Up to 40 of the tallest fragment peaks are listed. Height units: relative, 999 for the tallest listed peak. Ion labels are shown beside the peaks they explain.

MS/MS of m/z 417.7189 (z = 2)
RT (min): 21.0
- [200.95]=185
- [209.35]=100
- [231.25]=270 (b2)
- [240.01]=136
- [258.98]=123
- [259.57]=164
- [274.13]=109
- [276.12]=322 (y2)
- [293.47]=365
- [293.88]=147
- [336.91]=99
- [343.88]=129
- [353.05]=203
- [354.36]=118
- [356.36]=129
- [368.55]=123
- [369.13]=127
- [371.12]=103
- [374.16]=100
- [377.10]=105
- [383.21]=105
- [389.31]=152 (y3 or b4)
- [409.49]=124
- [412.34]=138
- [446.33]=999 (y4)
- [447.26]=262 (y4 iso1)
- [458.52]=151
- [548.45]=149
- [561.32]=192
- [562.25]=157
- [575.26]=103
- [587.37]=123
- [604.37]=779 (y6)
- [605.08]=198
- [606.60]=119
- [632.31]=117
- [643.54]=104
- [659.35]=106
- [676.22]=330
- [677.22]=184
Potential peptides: {"ETGTGLTR": "99%"}
Molecular formula: C33H59N11O14
Monoisotopic mass: 833.4243 Da
Bond coverage: 3 of 7
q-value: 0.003
Neutral mass: 833.423 Da
Cleavage: one end was not made by the enzyme

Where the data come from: The specimen is from Arabidopsis thaliana. Conditions of this sample: genotype: DCS5 overexpression (YFP tag); treatment: immunoprecipitation bait DCS5 (YFP tag). Protease used: trypsin. Instrument used: Orbitrap Fusion. Fragmentation used: HCD. Expect fragment mass errors of up to 0.5 m/z.